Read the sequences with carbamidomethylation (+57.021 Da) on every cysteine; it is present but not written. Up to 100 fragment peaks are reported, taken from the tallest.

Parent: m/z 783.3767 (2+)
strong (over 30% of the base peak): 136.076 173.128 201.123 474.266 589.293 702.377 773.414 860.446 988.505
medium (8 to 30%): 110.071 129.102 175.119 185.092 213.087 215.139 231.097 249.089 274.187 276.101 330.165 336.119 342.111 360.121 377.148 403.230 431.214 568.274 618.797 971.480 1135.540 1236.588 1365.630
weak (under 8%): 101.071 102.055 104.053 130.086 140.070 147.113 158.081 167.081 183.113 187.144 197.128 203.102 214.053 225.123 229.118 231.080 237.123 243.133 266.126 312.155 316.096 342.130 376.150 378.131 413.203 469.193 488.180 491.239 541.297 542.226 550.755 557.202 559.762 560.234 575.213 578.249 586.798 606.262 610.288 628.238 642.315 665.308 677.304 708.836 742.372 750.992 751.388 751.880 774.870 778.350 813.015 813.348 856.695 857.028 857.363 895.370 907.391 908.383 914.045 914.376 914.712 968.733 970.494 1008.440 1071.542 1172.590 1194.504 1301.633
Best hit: TVETM[Oxidation]QSALDAEVR
Conf.: 0.99
Molecular formula: C63H108N18O26S; Theoretical neutral mass: 1564.7403 Da; Share of listed intensity explained: 68%; Bond coverage: 12 of 13; Organism: Homo sapiens; Observed mass: 1564.739 Da; Order not shown by the fragments: T1-V2
Matched peaks: y1+ 175.12; y2+ 274.19; y3+ 403.23; y4+ 474.27; y5+ 589.29; y6+ 702.38; y7+ 773.41; y8+ 860.45; y9+ 988.51; y10+ 1135.54; y10++ 568.27; y11+ 1236.59; y11++ 618.80; y12+ 1365.63; b2+ 201.12; b3+ 330.17; b4+ 431.21; b5+ 578.25; y9-H2O+ 970.49; y9-NH3+ 971.48; y10-CH4SO+ 1071.54; y10-NH3++ 559.76; y11-CH4SO+ 1172.59; y11-CH4SO++ 586.80; y11-NH3++ 610.29; y12-CH4SO+ 1301.63; b2-H2O+ 183.11; b3-H2O+ 312.16; b4-H2O+ 413.20; b5-H2O+ 560.23; a2+ 173.13; precursor-NH3++ 774.87; int ET-CO 203.10; int ET-H2O 213.09; int VE 229.12; int TM[Oxidation]-H2O 231.08; int ET 231.10; int TM[Oxidation] 249.09; int M[Oxidation]Q 276.10; int ETM[Oxidation]-H2O 360.12; int TM[Oxidation]Q 377.15; int ETM[Oxidation] 378.13; Imm-Q 101.07; Imm-E 102.06; Imm-M 104.05

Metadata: The sample under study is from Homo sapiens. The proteins underwent trypsin digestion. Acquired with HCD fragmentation.